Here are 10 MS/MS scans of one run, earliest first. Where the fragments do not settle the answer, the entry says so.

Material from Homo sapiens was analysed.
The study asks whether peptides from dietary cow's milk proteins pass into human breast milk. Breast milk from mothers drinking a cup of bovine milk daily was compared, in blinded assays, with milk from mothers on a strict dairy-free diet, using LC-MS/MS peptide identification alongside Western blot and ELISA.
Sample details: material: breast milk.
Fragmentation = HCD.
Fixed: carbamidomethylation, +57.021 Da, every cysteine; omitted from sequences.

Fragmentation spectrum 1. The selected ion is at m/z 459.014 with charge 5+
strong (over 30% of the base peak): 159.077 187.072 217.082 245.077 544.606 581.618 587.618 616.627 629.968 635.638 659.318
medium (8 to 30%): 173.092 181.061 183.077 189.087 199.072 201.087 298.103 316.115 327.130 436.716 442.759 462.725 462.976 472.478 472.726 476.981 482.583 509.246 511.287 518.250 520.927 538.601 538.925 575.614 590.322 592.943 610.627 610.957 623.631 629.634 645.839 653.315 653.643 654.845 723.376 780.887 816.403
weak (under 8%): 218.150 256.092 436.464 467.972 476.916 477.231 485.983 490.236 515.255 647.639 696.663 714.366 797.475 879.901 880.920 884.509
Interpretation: ADEAGSEADHEGTHSTKRGHAK (firm, 99%)
Modified residues: none | Molecular formula: C91H143N33O37 | Monoisotopic mass: 2290.0323 Da | Cleavages seen: 14 of 21 | Observed mass: 2290.034 Da
Marked peaks:
y18+++: 635.638
b2+: 187.072
y19+++: 659.318
y15+++: 544.606
int(SE): 217.082
a2+: 159.077
y17+++: 616.627
y16+++: 587.618
int(DE): 245.077
int(EA-H2O): 183.077
y11++: 590.322
y15++: 816.403
y13+++: 482.583
y12++: 654.845
y13++: 723.376
int(SE-H2O): 199.072
y14++: 780.887
b3+: 316.115
y14+++: 520.927
y8++: 442.759
y9++: 511.287
b3-H2O+: 298.103
int(ST): 189.087
y12-H2O++: 645.839
int(EA-CO): 173.092
int(EA): 201.087
y13-H2O++: 714.366
y16++: 880.920
y7+: 797.475
y2+: 218.150
y8+: 884.509

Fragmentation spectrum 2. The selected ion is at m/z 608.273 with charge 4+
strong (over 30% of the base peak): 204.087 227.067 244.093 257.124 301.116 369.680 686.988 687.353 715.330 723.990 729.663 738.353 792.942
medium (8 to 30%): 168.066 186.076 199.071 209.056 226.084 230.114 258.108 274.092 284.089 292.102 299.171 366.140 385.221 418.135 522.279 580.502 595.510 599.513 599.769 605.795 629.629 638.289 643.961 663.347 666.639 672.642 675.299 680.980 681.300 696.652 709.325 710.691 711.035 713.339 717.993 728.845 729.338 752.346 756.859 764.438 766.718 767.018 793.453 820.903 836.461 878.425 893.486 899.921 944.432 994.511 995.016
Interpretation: DQGAEMDKSSQETQ[Deamidated]RSEHKTH (tentative, 45%); DQGAEMDKSSQ[Deamidated]ETQRSEHKTH (tentative, 40%); something else (speculative, 15%)
The site of the modification is ambiguous.
Observed mass: 2429.063 Da
Marked peaks, assuming the first:
b2+: 244.093
y19+++: 729.663
y6+: 738.353
b2-NH3+: 227.067
b3+: 301.116
y2+: 257.124
y6++: 369.680
int(GAE): 258.108
y16+++: 643.961
b2-H2O+: 226.084
b3-NH3+: 284.089
y4+: 522.279
y3+: 385.221
y15++: 899.921

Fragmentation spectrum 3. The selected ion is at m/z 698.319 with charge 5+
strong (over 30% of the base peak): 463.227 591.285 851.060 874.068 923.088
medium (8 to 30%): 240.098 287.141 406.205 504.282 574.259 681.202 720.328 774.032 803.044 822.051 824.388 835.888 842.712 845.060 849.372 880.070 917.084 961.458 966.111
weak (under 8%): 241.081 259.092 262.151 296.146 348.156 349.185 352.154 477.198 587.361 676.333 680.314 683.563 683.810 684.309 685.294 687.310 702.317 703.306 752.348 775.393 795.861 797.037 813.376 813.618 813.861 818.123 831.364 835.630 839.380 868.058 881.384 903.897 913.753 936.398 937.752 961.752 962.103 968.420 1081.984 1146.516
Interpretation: FAEEKAVADTRDQADGSRASVDSGSSEEQGGSSR at M+1 (good, 90%)
Modified residues: none | Molecular formula: C137H220N46O61 | Monoisotopic mass: 3485.5527 Da | Cleavages seen: 17 of 33 | Observed mass: 3486.559 Da (M+1 peak)
Marked peaks:
y5+: 463.227
y6+: 591.285
b27+++: 923.088
b25+++: 851.060
b24+++: 822.051
y7+: 720.328
b9+: 961.458
b26+++: 880.070
y4+: 406.205
b22+++: 774.032
y6-NH3+: 574.259
y25+++: 842.712
y6-H2O++: 287.141
b15++: 824.388
b23+++: 803.044
y8+: 849.372
y7-H2O+: 702.317
y8-H2O+: 831.364
y7-NH3+: 703.306
b4+: 477.198
b7+: 775.393
y3+: 349.185
y17-H2O++: 839.380
y2+: 262.151
int(EE-H2O): 241.081
int(EE): 259.092
b6+: 676.333
y6++: 296.146
y9+: 936.398
y7-NH3++: 352.154
b3+: 348.156
y28+++: 937.752

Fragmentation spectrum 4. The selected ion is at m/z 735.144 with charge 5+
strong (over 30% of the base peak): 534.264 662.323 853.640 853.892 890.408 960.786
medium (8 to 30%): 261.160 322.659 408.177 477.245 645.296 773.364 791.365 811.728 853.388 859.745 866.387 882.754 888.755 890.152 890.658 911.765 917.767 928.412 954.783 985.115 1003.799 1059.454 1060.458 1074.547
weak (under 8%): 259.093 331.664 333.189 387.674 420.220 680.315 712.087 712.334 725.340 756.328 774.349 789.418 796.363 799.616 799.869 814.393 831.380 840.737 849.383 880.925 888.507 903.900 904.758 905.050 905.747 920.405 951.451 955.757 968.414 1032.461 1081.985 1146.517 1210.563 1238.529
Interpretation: LFAEEKAVADTRDQADGSRASVDSGSSEEQGGSSRA at M+1 (good, 90%)
Modified residues: none | Molecular formula: C146H236N48O63 | Monoisotopic mass: 3669.6739 Da | Cleavages seen: 17 of 35 | Observed mass: 3670.684 Da (M+1 peak)
Marked peaks:
y6+: 534.264
y7+: 662.323
b28+++: 960.786
b26+++: 888.755
y5+: 477.245
b27+++: 917.767
y26+++: 866.387
b29+++: 1003.799
y8+: 791.365
b25+++: 859.745
b10+: 1074.547
y7-NH3+: 645.296
b23+++: 811.728
b2+: 261.160
y7-H2O++: 322.659
y28+++: 928.412
y30+++: 985.115
b16++: 880.925
y3+: 333.189
y4+: 420.220
b24+++: 840.737
y7++: 331.664
b7+: 789.418
int(EE): 259.093
y8-NH3++: 387.674
y9+: 920.405
y13+: 1238.529

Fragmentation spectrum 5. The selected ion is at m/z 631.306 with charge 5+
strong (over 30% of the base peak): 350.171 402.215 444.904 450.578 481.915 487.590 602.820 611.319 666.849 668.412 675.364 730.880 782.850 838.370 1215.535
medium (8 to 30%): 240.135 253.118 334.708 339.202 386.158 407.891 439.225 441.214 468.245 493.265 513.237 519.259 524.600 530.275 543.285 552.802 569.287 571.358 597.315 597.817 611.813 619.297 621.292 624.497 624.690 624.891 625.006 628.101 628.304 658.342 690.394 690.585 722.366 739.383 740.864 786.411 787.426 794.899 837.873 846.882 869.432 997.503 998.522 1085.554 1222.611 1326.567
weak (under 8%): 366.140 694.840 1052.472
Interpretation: [Gln->pyro-Glu]-QKVEKVKHEDQQQGEDEHQDKIYPSF (good, 90%)
Modified residues: cyclisation to pyroglutamate on the N-terminus | Molecular formula: C137H206N38O48 | Monoisotopic mass: 3151.4847 Da | Cleavages seen: 12 of 25 | Observed mass: 3151.494 Da
Marked peaks:
y3+: 350.171
y13++: 782.850
b10++: 602.820
b12++: 730.880
b12+++: 487.590
b11+++: 444.904
b11++: 666.849
b10+++: 402.215
y14-NH3++: 838.370
b2+: 240.135
y4+: 513.237
b12-NH3++: 722.366
b13+++: 530.275
y2+: 253.118
y14++: 846.882
y8+: 997.503
y7+: 869.432
b11-NH3++: 658.342
b3+: 339.202
y14-H2O++: 837.873
b4+: 468.245
b13++: 794.899

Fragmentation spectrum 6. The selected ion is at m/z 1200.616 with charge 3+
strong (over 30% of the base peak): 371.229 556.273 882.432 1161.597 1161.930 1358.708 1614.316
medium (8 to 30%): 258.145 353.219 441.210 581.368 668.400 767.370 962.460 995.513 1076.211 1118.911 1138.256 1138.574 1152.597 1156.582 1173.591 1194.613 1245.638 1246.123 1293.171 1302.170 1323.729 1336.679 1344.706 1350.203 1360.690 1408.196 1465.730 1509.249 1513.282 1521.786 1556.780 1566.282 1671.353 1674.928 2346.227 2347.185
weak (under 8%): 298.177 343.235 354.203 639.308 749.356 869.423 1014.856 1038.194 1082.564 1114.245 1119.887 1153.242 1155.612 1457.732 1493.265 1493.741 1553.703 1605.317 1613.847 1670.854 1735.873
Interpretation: KEIPLSPM[Oxidation]GEDSAPRDADTLHSKLIPTQPSQGAP (good, 90%)
Modified residues: oxidation on M8 | Molecular formula: C154H251N43O54S | Monoisotopic mass: 3598.7937 Da | Cleavages seen: 9 of 33 | Observed mass: 3598.826 Da
Marked peaks:
b3+: 371.229
y9+: 882.432
y6+: 556.273
b3-H2O+: 353.219
parent-H2O+++: 1194.613
b6+: 668.400
y8-H2O+: 767.370
y5-H2O+: 441.210
y16+: 1674.928
y10+: 995.513
b2+: 258.145
b5+: 581.368
y13+: 1323.729
a3+: 343.235
int(PTQPSQ): 639.308
b3-NH3+: 354.203
int(PLS): 298.177

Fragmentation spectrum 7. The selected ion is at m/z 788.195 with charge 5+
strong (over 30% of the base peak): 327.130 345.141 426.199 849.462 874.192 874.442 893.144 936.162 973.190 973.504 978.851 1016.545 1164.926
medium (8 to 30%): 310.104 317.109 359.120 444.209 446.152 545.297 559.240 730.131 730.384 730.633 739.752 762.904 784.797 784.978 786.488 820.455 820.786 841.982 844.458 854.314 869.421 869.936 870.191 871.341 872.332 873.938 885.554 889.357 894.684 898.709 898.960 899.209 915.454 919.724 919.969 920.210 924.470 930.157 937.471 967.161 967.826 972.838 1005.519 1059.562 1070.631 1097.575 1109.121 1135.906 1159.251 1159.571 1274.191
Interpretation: DQTVSDNELQEMSNQGSKYVNKEIQNAVNGVKQIK at M+1 (fair, 80%); something else (speculative, 20%)
Observed mass: 3935.939 Da (M+1 peak)
Marked peaks:
y26+++: 978.851
y25+++: 936.162
b3-H2O+: 327.130
y24+++: 893.144
y27+++: 1016.545
y31+++: 1164.926
b3+: 345.141
y23+++: 849.462
b4-H2O+: 426.199
int(SDNE): 446.152
b8-H2O+: 871.341
y7+: 786.488
y8+: 885.554
b8+: 889.357
y22+++ isotope: 820.786
b8-NH3+: 872.332
y28+++: 1059.562
y10+: 1070.631
y29+++: 1097.575
b4+: 444.209
y20++: 1109.121
y30+++: 1135.906
y20+++: 739.752
y22+++: 820.455
int(DNE): 359.120
int(SDN): 317.109
y15++: 841.982

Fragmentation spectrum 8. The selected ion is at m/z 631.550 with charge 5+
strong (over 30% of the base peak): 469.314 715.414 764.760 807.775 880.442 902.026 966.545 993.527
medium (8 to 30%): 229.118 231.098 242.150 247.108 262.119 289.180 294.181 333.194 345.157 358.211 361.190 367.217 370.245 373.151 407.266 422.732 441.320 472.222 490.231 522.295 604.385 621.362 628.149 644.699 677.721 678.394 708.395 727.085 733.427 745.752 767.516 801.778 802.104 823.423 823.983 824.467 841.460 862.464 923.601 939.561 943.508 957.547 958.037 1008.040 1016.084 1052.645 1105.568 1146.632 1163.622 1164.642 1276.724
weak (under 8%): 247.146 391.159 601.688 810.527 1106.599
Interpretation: KLGAVYTEGGFVEGVNKKLGLLGDSVDIFK (firm, 99%)
Modified residues: none | Molecular formula: C145H233N35O43 | Monoisotopic mass: 3152.7122 Da | Cleavages seen: 21 of 29 | Observed mass: 3152.714 Da
Marked peaks:
b5+: 469.314
y8+: 880.442
y22+++: 764.760
y18++: 966.545
y17++: 902.026
y9+: 993.527
b7-H2O+: 715.414
y23+++: 807.775
y11+: 1163.622
y2+: 294.181
b7+: 733.427
y6+: 708.395
int(GGF): 262.119
y4+: 522.295
y21+++: 745.752
y24+++: 841.460
y19+++: 677.721
y19++: 1016.084
a5+: 441.320
y3+: 407.266
y12+: 1276.724
int(TE): 231.098
b4+: 370.245
y15++: 823.983
y18-H2O++: 957.547
b7++: 367.217
y18+++: 644.699
y7+: 823.423
b7-H2O++: 358.211
y18-NH3++: 958.037
y5+: 621.362
b8+: 862.464
b11-H2O+: 1105.568
y22++: 1146.632
int(GGFV): 361.190
int(VE): 229.118
b8-H2O++: 422.732
parent-NH3^5: 628.149
int(LGA): 242.150
int(EGGF): 391.159
int(FV): 247.146
y17+++: 601.688
y10+: 1106.599

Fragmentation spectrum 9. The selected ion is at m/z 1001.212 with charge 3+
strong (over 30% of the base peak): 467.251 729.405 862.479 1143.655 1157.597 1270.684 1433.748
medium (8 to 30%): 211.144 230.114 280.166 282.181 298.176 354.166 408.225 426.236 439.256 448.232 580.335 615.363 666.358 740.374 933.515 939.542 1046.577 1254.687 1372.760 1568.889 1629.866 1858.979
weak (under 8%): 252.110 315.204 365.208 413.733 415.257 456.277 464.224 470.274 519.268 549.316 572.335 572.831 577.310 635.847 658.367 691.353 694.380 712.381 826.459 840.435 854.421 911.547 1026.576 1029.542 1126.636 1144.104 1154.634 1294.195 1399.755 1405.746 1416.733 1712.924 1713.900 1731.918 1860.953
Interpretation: [Gln->pyro-Glu]-QELLLNPTHQIYPVTQPLAPVHNPISV (firm, 99%)
Modified residues: cyclisation to pyroglutamate on the N-terminus | Molecular formula: C139H217N35O39 | Monoisotopic mass: 3000.6073 Da | Cleavages seen: 14 of 26 | Observed mass: 3000.614 Da
Marked peaks:
b12+: 1433.748
y11+: 1143.655
b11+: 1270.684
y8+: 862.479
b10+: 1157.597
b4+: 467.251
int(PVT-H2O): 280.166
int(LNPT): 426.236
y9+: 933.515
b5+: 580.335
b14+: 1629.866
int(PVT): 298.176
b3+: 354.166
int(PTHQIY): 740.374
int(PVHN): 448.232
y13+: 1372.760
a4+: 439.256
y6+: 666.358
int(TQ): 230.114
y19-H2O++: 1046.577
int(PL): 211.144
b16+: 1858.979
y12-NH3+: 1254.687
y15+: 1568.889
int(PLA): 282.181
int(PLAPVH): 615.363
b9+: 1029.542
y4+: 415.257
int(PTHQI): 577.310
y11++: 572.335
int(PVHNPI): 658.367
int(HN): 252.110
b15-H2O+: 1712.924
b6+: 694.380
b11++: 635.847
a12+: 1405.746
int(PTHQ): 464.224
y21++: 1154.634
b15-NH3+: 1713.900
b23++: 1294.195
y11-NH3+: 1126.636
b12-NH3+: 1416.733

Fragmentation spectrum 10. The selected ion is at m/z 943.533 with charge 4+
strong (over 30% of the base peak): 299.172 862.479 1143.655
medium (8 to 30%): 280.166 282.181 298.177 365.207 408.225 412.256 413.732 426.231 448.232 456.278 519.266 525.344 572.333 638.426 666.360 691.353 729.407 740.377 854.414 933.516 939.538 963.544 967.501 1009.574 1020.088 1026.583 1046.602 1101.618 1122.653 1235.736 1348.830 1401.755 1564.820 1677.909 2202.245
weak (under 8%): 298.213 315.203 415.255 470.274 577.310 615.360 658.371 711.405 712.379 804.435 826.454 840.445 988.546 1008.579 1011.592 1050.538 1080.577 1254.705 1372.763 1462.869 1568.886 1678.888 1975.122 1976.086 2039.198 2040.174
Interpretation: VQALLLNQELLLNPTHQIYPVTQPLAPVHNPISV at M+1 (good, 90%)
Modified residues: none | Molecular formula: C174H281N45O48 | Monoisotopic mass: 3769.0931 Da | Cleavages seen: 19 of 33 | Observed mass: 3770.103 Da (M+1 peak)
Marked peaks:
y11+: 1143.655
y8+: 862.479
b3+: 299.172
int(PVT-H2O): 280.166
y9+: 933.516
y11++: 572.333
int(PTHQIY): 740.377
b4+: 412.256
b5+: 525.344
b18++: 1020.088
b10+: 1122.653
int(PVHN): 448.232
y6+: 666.360
b19++: 1101.618
b17++: 963.544
int(PVT): 298.177
b6+: 638.426
b11+: 1235.736
b9+: 1009.574
b19+: 2202.245
int(PLA): 282.181
y10+: 1046.602
b12+: 1348.830
int(PTHQI): 577.310
y13+: 1372.763
int(ALL): 298.213
int(PLAPVH): 615.360
y12-NH3+: 1254.705
b18+: 2039.198
int(PVHNPI): 658.371
y15+: 1568.886
y4+: 415.255
b13+: 1462.869